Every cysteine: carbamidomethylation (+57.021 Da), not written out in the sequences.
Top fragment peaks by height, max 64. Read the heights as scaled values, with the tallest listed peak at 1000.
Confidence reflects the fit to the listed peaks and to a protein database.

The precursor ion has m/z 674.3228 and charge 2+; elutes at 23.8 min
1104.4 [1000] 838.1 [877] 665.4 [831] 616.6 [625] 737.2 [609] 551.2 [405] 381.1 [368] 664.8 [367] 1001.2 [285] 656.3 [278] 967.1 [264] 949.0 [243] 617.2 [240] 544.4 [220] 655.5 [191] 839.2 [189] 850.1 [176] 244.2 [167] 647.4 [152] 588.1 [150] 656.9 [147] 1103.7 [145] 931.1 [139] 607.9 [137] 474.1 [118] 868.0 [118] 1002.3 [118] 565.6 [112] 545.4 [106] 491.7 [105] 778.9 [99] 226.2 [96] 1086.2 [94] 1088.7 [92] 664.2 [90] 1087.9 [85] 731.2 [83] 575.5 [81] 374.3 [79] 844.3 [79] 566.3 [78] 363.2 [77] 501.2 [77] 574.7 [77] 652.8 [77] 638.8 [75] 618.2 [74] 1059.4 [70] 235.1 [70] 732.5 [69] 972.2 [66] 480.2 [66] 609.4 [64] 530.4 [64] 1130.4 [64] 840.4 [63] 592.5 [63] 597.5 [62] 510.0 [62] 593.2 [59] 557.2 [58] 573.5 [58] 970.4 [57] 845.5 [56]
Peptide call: DGSSYTWAVHPK
Assignment confidence: 0.99
Chemical formula: C61H86N16O19 | Precursor error: +4.1 ppm | Intensity explained: 58% | Cleavages seen: 9 of 11 | Protein's organism: Trichococcus patagoniensis | Neutral mass: 1346.631 Da
Annotated peaks: {"y2": 244.2, "y3": 381.1, "y4": 480.2, "y5": 551.2, "y6": 737.2, "y7": 838.1, "y8": 1001.2, "y8++": 501.2, "y10++": 588.1, "y11++": 616.6, "b5": 510.0, "b8": 868.0, "b9": 967.1, "b10": 1104.4, "b6-H2O": 593.2, "b8-H2O": 850.1, "b10-H2O": 1086.2, "prec-H2O++": 665.4, "y7 13C": 839.2, "y8 13C": 1002.3}

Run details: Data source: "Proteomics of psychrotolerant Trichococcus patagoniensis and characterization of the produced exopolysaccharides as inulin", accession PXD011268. The sample originates from Trichococcus patagoniensis. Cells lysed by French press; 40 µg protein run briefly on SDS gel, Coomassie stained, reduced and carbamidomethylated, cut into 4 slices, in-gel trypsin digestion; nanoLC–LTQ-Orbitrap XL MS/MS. Conditions of this sample: strain: DSM 18806T; material: cells; treatment: growth at 30 °C; extract: French press lysate, in-gel tryptic digest; fraction: gel slice a. Protein cleavage by trypsin. Fragmentation | CID. Fragments were measured at unit resolution, so match them within 0.5 m/z.